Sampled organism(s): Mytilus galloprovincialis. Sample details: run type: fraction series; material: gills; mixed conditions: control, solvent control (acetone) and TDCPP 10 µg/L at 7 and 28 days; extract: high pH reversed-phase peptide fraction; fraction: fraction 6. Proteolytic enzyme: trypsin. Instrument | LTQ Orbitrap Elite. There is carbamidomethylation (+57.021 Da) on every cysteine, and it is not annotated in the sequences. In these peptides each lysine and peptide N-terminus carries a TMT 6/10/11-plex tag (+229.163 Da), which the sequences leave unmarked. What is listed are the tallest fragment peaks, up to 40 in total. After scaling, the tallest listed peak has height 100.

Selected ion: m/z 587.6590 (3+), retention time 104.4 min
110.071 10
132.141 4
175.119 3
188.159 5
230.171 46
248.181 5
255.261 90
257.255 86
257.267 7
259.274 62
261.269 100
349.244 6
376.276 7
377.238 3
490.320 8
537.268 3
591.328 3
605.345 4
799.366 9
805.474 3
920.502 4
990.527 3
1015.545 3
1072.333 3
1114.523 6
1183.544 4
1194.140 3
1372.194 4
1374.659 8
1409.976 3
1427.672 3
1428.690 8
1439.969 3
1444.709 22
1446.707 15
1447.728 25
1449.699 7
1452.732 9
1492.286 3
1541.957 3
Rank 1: FCFDKDNK (confidence 90%)
Modified residues: only the fixed ones
Bonds covered: 6 of 7
Taxon: Mytilus galloprovincialis
Precursor neutral mass: 1759.955 Da
Stretches of unproven order: F3-D4
Ion assignments: 230.171: whole tag, 349.244: a1, 376.276: y1, 377.238: b1, 490.320: y2, 537.268: b2, 605.345: y3, 799.366: b4